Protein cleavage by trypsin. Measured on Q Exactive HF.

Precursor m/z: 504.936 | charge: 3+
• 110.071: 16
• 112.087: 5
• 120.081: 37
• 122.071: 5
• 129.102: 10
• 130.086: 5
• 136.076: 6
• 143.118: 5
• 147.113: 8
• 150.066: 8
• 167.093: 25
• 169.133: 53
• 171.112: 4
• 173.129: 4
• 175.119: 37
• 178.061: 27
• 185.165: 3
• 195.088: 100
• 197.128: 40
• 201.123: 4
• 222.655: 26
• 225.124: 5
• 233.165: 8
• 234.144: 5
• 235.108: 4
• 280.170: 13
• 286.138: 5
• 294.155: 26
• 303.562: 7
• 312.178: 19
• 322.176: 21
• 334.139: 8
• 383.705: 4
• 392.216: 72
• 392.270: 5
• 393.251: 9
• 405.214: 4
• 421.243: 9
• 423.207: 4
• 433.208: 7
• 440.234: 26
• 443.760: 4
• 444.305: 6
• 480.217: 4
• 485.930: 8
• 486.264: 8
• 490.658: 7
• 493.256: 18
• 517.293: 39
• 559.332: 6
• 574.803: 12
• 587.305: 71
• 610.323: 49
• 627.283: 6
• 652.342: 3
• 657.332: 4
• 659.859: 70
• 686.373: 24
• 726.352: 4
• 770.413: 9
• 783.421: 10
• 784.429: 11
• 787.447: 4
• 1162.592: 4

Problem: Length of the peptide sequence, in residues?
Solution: Residues: 13.

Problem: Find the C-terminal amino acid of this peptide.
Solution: R, that is, arginine.

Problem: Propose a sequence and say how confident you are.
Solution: GHVADFVLDDLRR
Match probability: 0.99

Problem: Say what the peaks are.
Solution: 110.071: Imm-H, 112.087: Imm-R-NH3, 120.081: Imm-F, 143.118: VA-CO internal, 167.093: a2+, 171.112: VA internal, 175.119: y1+, 195.088: b2+, 222.655: y3++, 280.170: y4++, 286.138: VAD internal, 294.155: b3+, 334.139: ADF internal, 433.208: VADF internal, 443.760: y7++, 444.305: y3+, 480.217: b5+, 485.930: y12+++, 486.264: y12+++ M+1, 517.293: y8++, 559.332: y4+, 574.803: y9++, 610.323: y10++, 627.283: b6+, 657.332: y5-NH3+, 659.859: y11++, 726.352: b7+, 770.413: y6-NH3+, 787.447: y6+